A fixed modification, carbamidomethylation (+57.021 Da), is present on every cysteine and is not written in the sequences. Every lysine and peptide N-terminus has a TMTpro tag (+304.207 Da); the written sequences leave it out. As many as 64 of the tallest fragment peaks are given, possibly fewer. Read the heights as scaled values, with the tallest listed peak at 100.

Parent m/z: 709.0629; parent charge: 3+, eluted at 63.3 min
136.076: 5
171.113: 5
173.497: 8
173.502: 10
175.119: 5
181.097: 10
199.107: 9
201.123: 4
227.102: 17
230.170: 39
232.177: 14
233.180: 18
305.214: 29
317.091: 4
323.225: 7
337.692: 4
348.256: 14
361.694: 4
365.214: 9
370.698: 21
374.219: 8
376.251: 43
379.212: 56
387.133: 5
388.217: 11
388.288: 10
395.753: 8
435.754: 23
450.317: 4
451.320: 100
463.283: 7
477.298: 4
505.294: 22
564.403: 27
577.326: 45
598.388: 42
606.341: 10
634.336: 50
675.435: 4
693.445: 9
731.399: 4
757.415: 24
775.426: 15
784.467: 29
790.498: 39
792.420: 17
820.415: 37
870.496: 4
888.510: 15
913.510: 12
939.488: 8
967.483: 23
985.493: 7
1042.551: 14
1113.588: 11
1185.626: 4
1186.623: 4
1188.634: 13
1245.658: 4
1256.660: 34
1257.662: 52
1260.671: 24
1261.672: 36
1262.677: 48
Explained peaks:
451.320 y1 +K
564.403 y2 +I
693.445 y3 +E
790.498 y4 +P
395.753 y4^2+
376.251 b1 +A
463.283 b2 +S
577.326 b3 +N
775.426 b5 +PT
888.510 b6 +L
675.435 y3-H2O
757.415 b5-H2O
870.496 b6-H2O
348.256 a1
387.133 internal CPE
305.214 tag ion
Sequence: ASNPTLLSSCPEIK (confidence 99%)
Mods: only the fixed ones
Mass error: -3.6 ppm
Share of listed intensity explained: 32%
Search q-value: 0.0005
Protein: Pyridoxal phosphate homeostasis protein (Plpbp, A0ABK0LN13)
Position in protein: 77-90
Residues whose order the peaks leave open: P4-T5, L7-C10

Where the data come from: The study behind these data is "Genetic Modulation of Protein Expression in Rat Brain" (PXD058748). Sample from Rattus norvegicus. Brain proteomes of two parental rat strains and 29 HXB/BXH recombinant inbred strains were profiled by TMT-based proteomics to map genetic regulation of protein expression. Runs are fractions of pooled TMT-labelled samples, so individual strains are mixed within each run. Experimental condition: material: whole brain. The peptides come from proteins digested with trypsin. Acquisition: HCD on Orbitrap Fusion.